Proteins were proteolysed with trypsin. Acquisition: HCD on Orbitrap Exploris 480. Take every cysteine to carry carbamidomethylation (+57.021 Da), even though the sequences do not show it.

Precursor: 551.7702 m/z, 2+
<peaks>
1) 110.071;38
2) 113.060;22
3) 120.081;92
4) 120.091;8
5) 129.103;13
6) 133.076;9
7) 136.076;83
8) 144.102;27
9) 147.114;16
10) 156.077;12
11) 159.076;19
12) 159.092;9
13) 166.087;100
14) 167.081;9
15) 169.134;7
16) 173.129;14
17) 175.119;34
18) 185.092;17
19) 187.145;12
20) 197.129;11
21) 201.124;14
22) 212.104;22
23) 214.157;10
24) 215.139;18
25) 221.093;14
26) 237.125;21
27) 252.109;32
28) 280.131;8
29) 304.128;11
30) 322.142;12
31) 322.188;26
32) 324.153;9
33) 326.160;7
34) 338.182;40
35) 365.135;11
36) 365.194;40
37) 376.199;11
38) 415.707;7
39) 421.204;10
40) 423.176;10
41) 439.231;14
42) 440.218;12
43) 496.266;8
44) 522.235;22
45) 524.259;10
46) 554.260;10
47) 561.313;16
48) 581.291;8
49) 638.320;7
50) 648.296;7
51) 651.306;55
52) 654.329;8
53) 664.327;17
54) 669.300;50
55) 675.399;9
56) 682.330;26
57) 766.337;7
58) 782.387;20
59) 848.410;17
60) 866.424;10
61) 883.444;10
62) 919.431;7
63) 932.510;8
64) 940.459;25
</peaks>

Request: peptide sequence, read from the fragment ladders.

Taking the precursor at m/z 551.7702 with its charge of 2+, we get a neutral mass of 1101.526 Da.

The y-ion series, read from the C-terminus, with a start of 19.018 (water plus a proton):
y1 166.087: +147.069 = F
y2 237.125: +71.038 = A
y3 324.153: +87.028 = S
y4 421.204: +97.051 = P
The last y ion falls 681.33 short of MH+, which corresponds to unidentified residues

Take a proton (1.007) as the start and read the b series from the N-terminus:
b2 201.124: +200.117 = maybe L/I + S, or T + V; order not shown
b3 338.182: +137.058 = H
b4 524.259: +186.077 = W
b5 581.291: +57.032 = G
b6 682.330: +101.039 = T
b8 866.424: +184.094 = maybe P + S; order not shown
Subtract the last b ion from the whole peptide (MH+, less water): 218.10 = maybe A + F; order not shown

Sequence with mass gaps: [200.117]HWGTPSAF.

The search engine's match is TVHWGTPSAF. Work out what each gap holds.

200.117 Da is TV, whose residues add up to 200.116.
Its calculated mass is 1101.524 Da, and the precursor gives 1101.526.

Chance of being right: 99%
Annotated peaks: imm. H (110.071) | imm. F (120.081) | imm. W (159.092) | y1 (166.087) | a2 (173.129) | b2 (201.124) | y2 (237.125) | y3 (324.153) | b3 (338.182) | y4 (421.204) | a4 (496.266) | b4 (524.259) | b5 (581.291) | b6-H2O (664.327) | b6 (682.330) | b8-H2O (848.410) | b8 (866.424) | b9-H2O (919.431)